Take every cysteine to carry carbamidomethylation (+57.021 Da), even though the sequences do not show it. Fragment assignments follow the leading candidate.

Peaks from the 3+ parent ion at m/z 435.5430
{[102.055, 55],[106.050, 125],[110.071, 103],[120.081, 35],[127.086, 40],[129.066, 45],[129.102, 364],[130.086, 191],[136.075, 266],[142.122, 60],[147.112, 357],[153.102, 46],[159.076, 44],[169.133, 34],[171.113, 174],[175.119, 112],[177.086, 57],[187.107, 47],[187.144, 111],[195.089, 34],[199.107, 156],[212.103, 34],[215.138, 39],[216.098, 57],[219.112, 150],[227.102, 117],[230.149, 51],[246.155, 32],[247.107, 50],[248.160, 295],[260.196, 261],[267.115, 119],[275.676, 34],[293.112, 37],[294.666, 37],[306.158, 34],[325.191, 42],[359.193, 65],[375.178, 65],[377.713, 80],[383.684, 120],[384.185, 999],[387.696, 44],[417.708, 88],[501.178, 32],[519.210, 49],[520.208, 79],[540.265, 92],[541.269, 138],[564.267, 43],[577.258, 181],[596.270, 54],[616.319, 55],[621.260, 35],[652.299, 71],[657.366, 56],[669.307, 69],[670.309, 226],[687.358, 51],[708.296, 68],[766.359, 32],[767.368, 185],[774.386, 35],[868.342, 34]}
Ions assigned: 147.11 is y1; 260.20 is y2; 596.27 is y10++; 215.14 is b2; 129.10 is y1-H2O; 130.09 is y1-NH3; 564.27 is y10-CH4SO++; 187.14 is a2; 102.06 is imm. E; 110.07 is imm. H
Peptide matches:
#1 ITNSEHM(ox)TDLK (confidence 0.90)
Elemental formula: C53H89N15O21S | Backbone bonds with an ion: 4 of 10 | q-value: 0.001 | Observed mass: 1303.607 Da

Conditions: The sample material stems from Arabidopsis thaliana. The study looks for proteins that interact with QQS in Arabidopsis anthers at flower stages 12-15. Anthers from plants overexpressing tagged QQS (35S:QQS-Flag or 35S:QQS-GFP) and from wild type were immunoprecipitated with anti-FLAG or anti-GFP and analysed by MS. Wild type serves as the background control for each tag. Digestion protease: trypsin. Tandem mass spectra were obtained on LTQ by means of HCD fragmentation.